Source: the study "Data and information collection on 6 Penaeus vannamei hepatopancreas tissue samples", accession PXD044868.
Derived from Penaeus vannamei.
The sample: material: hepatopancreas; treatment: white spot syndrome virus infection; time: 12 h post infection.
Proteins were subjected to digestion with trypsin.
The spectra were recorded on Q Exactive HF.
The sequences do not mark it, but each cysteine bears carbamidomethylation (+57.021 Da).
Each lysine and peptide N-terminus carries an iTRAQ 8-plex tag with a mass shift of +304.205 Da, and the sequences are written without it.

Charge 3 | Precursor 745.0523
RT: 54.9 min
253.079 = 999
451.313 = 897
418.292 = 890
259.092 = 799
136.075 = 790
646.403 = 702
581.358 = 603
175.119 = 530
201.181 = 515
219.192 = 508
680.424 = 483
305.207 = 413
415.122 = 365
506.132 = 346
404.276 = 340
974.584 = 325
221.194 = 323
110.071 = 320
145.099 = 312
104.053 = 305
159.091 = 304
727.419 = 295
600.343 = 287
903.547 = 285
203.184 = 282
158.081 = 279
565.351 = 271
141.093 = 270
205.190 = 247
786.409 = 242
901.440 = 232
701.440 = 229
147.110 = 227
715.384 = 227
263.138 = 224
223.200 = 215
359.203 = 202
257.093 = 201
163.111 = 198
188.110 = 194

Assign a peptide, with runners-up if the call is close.
LYVFNLDYDADLQSPR (prob. 99%)

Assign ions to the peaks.
- Y immonium, 136.075
- y(1), 175.119
- y(3), 359.203
- b(1), 418.292
- b(2), 581.358
- y(5), 600.343
- b(3), 680.424
- y(7), 786.409
- y(8), 901.440

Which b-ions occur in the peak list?
b1, b2 and b3.

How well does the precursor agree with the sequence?
Compared with the calculated m/z (745.0529), the error amounts to -0.8 ppm.